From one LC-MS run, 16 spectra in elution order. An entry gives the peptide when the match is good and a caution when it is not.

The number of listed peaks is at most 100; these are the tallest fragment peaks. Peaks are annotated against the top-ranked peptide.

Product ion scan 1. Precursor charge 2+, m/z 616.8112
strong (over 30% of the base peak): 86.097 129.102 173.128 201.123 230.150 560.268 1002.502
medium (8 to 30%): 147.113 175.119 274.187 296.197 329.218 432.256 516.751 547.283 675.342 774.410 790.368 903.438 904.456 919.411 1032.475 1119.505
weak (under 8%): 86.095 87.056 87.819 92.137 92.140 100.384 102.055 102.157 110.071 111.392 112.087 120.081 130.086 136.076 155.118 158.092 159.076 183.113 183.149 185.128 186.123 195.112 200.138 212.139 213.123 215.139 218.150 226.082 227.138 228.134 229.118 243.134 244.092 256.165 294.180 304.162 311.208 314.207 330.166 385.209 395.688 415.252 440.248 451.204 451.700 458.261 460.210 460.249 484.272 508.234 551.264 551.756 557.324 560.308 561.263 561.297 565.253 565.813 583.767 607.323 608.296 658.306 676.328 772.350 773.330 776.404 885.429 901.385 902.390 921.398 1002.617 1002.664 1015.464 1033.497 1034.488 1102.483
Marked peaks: 86.097 [L/I immonium], 87.056 [N immonium], 102.055 [E immonium], 112.087 [R-NH3 immonium], 158.092 [y1-NH3], 173.128 [a2], 175.119 [y1], 183.113 [b2-H2O], 201.123 [b2], 330.166 [b3], 508.234 [y9-NH3^2+], 516.751 [y9^2+], 608.296 [precursor-NH3^2+], 675.342 [y6], 774.410 [y7], 1015.464 [y9-NH3]
Sequence: TVEEVDSLNAR, favoured

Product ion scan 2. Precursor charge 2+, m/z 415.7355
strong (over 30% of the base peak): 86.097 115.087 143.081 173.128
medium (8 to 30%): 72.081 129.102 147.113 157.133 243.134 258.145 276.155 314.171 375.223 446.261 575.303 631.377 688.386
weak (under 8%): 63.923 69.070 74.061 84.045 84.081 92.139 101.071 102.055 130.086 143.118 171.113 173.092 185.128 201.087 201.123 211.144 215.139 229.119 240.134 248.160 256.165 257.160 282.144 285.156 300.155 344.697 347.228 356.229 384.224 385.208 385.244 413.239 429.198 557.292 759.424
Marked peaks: 72.081 [V immonium], 84.045 [E-H2O immonium], 84.081 [K-NH3 immonium], 86.097 [L/I immonium], 102.055 [E immonium], 115.087 [a2], 129.102 [y1-H2O], 130.086 [y1-NH3], 143.081 [b2], 143.118 [int(AV-CO)], 147.113 [y1], 157.133 [int(AI-CO)], 171.113 [int(AV)], 173.092 [int(EA-CO)], 185.128 [int(AI)], 201.087 [int(EA)], 201.123 [int(VE-CO)], 215.139 [int(IE-CO)], 229.119 [int(VE)], 243.134 [int(IE)], 256.165 [b3], 258.145 [y2-H2O], 276.155 [y2], 282.144 [int(EAV-H2O)], 300.155 [int(EAV)], 314.171 [int(AIE)], 344.697 [y6^2+], 375.223 [y3], 385.208 [b4], 413.239 [int(IEAV)], 429.198 [int(EAVE)], 446.261 [y4], 557.292 [y5-H2O], 575.303 [y5], 688.386 [y6], 759.424 [y7]
Sequence: AAIEAVEK, secure
Chemical formula: C36H63N9O13; Calculated monoisotopic mass: 829.4545 Da

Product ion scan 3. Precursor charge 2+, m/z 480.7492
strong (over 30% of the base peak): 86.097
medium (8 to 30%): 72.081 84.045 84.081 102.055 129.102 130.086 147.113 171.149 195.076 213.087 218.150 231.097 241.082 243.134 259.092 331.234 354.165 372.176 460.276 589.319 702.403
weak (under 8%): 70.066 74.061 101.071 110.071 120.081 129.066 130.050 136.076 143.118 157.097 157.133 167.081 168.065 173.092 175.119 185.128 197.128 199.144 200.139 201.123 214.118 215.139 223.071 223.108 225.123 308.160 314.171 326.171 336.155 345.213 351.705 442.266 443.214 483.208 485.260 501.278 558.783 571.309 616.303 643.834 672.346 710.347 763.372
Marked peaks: 84.045 [E-H2O immonium], 84.081 [K-NH3 immonium], 86.097 [L/I immonium], 102.055 [a1], 129.102 [y1-H2O], 130.086 [y1-NH3], 147.113 [y1], 157.133 [int(LA-CO)], 185.128 [int(LA)], 200.139 [y2-H2O], 201.123 [y2-NH3], 215.139 [int(EL-CO)], 218.150 [y2], 225.123 [int(EL-H2O)], 231.097 [a2], 241.082 [b2-H2O], 243.134 [int(EL)], 259.092 [b2], 314.171 [int(ELA)], 331.234 [y3], 351.705 [y6^2+], 354.165 [b3-H2O], 372.176 [b3], 442.266 [y4-H2O], 443.214 [int(EELA)], 460.276 [y4], 483.208 [b4-H2O], 485.260 [int(LEEL)], 571.309 [y5-H2O], 589.319 [y5], 702.403 [y6]
Sequence: EELEELAK, uncertain; EEEIELAK, outside chance

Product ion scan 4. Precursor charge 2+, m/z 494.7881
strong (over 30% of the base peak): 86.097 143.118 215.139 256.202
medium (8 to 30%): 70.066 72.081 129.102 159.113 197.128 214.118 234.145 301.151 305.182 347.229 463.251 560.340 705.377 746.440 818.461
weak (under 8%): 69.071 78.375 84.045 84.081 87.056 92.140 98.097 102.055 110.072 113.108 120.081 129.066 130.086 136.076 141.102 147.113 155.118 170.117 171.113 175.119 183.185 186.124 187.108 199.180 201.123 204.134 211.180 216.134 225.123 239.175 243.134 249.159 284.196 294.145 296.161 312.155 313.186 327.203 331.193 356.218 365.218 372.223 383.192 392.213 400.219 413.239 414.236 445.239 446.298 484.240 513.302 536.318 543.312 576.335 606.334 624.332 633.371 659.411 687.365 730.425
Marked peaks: 72.081 [V immonium], 84.045 [E-H2O immonium], 84.081 [K-NH3 immonium], 86.097 [L/I immonium], 87.056 [N immonium], 102.055 [a1], 129.102 [y1-H2O], 130.086 [y1-NH3], 147.113 [y1], 215.139 [a2], 216.134 [y2-H2O], 225.123 [b2-H2O], 234.145 [y2], 243.134 [b2], 301.151 [int(SVN)], 312.155 [b3-H2O], 313.186 [int(VNV)], 327.203 [int(NVI)], 347.229 [y3], 400.219 [int(SVNV)], 414.236 [int(ISVN)], 446.298 [y4], 543.312 [y5-NH3], 560.340 [y5], 624.332 [b6-H2O], 659.411 [y6], 746.440 [y7]
Sequence: EISVNVISK, secure
Chemical formula: C43H77N11O15; Calculated monoisotopic mass: 987.5601 Da

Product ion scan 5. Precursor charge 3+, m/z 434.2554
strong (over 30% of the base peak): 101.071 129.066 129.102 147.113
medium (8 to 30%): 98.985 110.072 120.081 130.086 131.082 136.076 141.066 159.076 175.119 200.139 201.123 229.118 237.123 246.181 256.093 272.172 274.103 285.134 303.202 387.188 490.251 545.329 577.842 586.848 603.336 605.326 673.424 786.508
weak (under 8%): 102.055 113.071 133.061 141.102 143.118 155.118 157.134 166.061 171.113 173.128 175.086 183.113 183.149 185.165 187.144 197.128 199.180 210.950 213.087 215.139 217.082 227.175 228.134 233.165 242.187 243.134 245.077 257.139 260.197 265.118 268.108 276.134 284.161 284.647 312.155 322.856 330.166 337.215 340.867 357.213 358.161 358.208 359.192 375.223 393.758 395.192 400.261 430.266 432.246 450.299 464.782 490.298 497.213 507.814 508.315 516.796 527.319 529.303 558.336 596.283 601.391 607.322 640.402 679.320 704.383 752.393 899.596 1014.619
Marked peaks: no ion series assigned
Sequence: not identified

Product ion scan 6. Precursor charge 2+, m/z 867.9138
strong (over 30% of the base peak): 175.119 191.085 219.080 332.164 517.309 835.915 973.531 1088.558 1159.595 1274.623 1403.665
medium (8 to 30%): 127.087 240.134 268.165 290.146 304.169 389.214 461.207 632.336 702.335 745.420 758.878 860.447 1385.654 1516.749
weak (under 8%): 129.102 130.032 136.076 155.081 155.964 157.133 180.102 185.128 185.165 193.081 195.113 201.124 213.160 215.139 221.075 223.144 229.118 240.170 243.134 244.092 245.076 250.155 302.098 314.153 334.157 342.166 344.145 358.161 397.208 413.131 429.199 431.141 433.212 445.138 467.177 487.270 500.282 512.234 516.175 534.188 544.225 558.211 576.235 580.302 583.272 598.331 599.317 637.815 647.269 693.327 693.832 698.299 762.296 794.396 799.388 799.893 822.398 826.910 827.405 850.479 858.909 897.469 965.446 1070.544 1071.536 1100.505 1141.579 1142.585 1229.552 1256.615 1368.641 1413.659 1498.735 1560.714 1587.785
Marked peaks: no ion series assigned
Sequence: no peptide assigned

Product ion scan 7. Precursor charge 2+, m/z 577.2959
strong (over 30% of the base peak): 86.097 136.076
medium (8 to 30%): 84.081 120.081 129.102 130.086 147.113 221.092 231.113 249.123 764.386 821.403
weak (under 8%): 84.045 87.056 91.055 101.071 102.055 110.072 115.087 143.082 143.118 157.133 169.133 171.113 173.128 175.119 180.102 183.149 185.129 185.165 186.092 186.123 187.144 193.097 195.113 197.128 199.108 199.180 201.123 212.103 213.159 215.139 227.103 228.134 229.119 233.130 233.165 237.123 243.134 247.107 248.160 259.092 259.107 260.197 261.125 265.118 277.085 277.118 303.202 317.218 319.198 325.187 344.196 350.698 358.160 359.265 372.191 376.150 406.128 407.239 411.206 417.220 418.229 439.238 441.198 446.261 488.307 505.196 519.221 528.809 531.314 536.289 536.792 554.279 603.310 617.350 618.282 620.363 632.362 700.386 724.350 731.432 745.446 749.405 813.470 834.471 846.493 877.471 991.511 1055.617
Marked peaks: 84.045 [E-H2O immonium], 84.081 [K-NH3 immonium], 86.097 [L/I immonium], 102.055 [a1], 120.081 [F immonium], 129.102 [y1-H2O], 130.086 [y1-NH3], 147.113 [y1], 185.165 [int(VI-CO)], 201.123 [int(EV-CO)], 213.159 [int(VI)], 229.119 [int(EV)], 233.130 [int(IM(ox)-CO)], 249.123 [a2], 259.092 [int(EE)], 259.107 [b2-H2O], 260.197 [y2], 261.125 [int(IM(ox))], 277.085 [int(M(ox)E)], 277.118 [b2], 358.160 [int(EEV)], 359.265 [y3], 372.191 [b3-H2O], 406.128 [int(M(ox)EE)], 407.239 [y7-CH4SO^2+], 439.238 [y7^2+], 488.307 [y4], 505.196 [int(M(ox)EEV)], 519.221 [b4-H2O], 617.350 [y5], 700.386 [y6-CH4SO], 764.386 [y6], 813.470 [y7-CH4SO], 877.471 [y7]
Sequence: EFIM(ox)EEVIK, secure
Chemical formula: C52H84N10O17S; Calculated monoisotopic mass: 1152.5737 Da
Probable second peptide in the scan: YGLPYDEGIK, charge 2, m/z 577.79; its peaks: 221.092 [b2], 317.218 [y3], 446.261 [y4], 724.350 [y6], 821.403 [y7], 991.511 [y9]

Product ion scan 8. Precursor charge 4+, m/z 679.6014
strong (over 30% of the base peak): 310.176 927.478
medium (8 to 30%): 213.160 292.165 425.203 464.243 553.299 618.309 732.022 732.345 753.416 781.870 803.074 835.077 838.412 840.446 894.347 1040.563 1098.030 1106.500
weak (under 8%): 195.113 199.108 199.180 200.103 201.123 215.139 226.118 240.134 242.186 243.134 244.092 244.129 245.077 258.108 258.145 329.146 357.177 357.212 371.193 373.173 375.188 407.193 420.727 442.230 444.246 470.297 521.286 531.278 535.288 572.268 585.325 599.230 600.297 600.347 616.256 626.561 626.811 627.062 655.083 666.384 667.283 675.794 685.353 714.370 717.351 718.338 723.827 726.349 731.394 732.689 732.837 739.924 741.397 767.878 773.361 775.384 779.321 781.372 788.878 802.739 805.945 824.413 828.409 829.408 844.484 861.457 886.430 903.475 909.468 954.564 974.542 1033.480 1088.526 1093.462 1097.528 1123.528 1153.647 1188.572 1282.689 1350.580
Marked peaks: no ion series assigned
Sequence: unknown

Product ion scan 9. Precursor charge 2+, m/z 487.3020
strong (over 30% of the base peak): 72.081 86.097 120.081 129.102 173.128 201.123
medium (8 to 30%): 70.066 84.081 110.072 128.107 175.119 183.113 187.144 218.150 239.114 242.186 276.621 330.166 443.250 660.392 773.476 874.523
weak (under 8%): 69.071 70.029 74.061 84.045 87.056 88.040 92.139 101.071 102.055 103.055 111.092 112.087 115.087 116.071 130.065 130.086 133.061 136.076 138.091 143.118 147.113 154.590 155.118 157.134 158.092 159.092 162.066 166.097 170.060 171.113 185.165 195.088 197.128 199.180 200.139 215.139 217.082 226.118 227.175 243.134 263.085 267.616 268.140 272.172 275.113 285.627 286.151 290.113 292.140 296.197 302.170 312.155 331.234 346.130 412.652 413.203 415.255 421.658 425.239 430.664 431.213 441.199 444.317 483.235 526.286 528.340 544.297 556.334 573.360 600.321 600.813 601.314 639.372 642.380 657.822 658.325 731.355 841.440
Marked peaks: 72.081 [V immonium], 74.061 [T immonium], 84.045 [E-H2O immonium], 84.081 [K-NH3 immonium], 86.097 [L/I immonium], 102.055 [E immonium], 173.128 [a2], 183.113 [b2-H2O], 187.144 [int(TI-CO)], 197.128 [int(TI-H2O)], 199.180 [int(LL-CO)], 200.139 [y2-H2O], 201.123 [b2], 215.139 [int(TI)], 217.082 [int(SE)], 218.150 [y2], 227.175 [int(LL)], 242.186 [int(LK)], 243.134 [int(EL)], 296.197 [b3-H2O], 302.170 [int(TIS)], 312.155 [int(ISE-H2O)], 330.166 [int(ISE)], 331.234 [y3], 431.213 [int(TISE)], 443.250 [int(ISEL)], 444.317 [y4], 556.334 [y5-NH3], 573.360 [y5], 642.380 [y6-H2O], 660.392 [y6], 773.476 [y7], 874.523 [y8]
Sequence: VTISELLKA, secure
Chemical formula: C44H80N10O14; Calculated monoisotopic mass: 972.5855 Da

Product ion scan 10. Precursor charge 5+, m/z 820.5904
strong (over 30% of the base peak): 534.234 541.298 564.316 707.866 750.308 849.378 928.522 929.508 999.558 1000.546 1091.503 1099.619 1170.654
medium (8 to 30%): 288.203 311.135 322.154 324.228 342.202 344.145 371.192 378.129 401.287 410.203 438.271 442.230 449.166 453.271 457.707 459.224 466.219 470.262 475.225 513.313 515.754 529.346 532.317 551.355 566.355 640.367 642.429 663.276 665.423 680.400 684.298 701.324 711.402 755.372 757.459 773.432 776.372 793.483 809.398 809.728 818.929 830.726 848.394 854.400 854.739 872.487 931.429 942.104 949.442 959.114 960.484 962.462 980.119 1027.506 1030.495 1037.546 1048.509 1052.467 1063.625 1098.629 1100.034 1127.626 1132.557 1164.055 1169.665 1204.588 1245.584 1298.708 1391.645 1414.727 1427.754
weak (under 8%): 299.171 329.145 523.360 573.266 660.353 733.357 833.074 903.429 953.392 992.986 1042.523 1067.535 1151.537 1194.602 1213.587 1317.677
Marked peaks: no ion series assigned
Sequence: no reliable match

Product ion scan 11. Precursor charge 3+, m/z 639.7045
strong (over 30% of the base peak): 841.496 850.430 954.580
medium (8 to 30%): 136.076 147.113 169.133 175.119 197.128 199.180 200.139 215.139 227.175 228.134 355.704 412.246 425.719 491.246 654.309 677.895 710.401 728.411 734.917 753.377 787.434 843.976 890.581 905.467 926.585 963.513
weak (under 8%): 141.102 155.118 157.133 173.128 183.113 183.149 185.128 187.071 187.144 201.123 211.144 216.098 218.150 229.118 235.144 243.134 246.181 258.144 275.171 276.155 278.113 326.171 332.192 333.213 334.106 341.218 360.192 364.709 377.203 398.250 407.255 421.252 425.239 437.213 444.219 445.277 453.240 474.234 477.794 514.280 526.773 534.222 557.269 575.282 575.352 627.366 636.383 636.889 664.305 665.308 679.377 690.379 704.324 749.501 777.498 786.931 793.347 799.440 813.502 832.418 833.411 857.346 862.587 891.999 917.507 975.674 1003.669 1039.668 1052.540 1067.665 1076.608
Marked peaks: no ion series assigned
Sequence: unassigned

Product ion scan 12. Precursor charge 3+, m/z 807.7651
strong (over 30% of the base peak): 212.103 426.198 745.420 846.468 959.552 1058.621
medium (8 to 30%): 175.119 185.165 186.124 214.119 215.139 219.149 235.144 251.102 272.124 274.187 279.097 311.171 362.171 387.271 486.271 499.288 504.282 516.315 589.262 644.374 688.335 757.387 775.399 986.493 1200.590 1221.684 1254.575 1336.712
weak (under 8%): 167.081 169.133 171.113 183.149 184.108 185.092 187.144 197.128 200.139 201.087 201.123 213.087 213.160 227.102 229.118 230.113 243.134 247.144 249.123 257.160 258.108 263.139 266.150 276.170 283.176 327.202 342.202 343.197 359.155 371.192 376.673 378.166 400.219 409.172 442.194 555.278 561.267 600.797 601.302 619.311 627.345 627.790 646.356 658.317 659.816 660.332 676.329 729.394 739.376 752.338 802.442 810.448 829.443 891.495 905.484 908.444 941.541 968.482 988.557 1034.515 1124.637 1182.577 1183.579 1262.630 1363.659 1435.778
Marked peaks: no ion series assigned
Sequence: no confident match

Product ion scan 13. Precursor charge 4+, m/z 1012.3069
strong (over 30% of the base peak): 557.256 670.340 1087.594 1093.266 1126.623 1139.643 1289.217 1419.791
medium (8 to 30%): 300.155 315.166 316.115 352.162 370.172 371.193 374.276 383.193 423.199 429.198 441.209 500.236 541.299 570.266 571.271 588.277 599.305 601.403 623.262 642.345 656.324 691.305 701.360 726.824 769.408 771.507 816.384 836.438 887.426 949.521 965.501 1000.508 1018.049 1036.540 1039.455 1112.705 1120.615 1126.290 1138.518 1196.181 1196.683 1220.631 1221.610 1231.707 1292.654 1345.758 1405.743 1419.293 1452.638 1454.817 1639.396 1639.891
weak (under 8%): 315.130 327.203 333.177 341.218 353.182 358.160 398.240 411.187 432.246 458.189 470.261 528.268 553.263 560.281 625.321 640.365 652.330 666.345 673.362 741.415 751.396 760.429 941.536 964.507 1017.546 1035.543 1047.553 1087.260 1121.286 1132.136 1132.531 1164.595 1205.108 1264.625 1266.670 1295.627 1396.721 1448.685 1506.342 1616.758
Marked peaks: no ion series assigned
Sequence: unassigned

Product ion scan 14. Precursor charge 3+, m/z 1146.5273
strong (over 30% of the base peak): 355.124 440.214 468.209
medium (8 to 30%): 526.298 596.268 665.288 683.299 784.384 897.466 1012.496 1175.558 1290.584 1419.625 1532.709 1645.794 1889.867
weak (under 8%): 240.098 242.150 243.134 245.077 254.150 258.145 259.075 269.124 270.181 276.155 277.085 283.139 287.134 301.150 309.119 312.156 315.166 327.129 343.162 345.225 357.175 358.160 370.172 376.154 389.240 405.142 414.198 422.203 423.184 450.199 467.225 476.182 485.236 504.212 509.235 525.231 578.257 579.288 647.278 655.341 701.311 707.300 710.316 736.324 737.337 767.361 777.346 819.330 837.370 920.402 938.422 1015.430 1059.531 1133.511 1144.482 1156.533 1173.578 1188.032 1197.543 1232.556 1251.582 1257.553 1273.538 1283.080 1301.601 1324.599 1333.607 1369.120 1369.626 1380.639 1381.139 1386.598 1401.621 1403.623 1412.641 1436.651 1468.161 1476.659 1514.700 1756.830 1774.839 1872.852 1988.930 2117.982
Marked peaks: no ion series assigned
Sequence: not identified

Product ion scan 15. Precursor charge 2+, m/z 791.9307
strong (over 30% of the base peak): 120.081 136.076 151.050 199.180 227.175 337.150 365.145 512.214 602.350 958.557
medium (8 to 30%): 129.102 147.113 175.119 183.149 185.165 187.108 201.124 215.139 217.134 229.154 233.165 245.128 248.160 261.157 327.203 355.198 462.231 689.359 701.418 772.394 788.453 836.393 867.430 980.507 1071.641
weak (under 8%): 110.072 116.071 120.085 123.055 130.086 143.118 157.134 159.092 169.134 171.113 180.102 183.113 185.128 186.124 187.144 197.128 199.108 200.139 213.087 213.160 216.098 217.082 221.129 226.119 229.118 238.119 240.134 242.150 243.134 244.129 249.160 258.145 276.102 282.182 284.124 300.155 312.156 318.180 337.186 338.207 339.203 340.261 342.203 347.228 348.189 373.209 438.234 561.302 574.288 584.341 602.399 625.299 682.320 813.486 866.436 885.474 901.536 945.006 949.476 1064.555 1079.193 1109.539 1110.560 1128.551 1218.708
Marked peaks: no ion series assigned
Sequence: unknown

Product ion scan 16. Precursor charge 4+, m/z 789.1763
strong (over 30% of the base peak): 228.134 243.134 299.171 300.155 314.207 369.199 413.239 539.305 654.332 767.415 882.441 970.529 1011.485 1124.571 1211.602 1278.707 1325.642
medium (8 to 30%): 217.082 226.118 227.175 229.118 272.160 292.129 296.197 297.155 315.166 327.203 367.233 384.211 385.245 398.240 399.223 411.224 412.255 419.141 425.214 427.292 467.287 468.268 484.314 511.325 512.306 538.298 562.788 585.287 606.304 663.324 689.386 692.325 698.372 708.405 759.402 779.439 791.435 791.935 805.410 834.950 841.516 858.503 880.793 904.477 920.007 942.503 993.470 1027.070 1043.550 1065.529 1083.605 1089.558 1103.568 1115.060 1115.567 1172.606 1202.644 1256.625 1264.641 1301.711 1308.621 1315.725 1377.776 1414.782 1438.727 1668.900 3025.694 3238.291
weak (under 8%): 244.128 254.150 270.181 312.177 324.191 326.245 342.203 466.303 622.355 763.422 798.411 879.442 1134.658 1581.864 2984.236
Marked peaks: no ion series assigned
Sequence: none found

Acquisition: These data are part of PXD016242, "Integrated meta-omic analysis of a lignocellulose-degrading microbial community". Sample conditions: organism: SEM1b microbial consortium (Ruminiclostridium thermocellum, Coprothermobacter proteolyticus, Methanothermobacter thermautotrophicus and others); material: cells from culture; medium: spruce cellulose medium; time: 23 h. Enzyme: trypsin. Fragmentation by HCD; spectra measured on Q Exactive.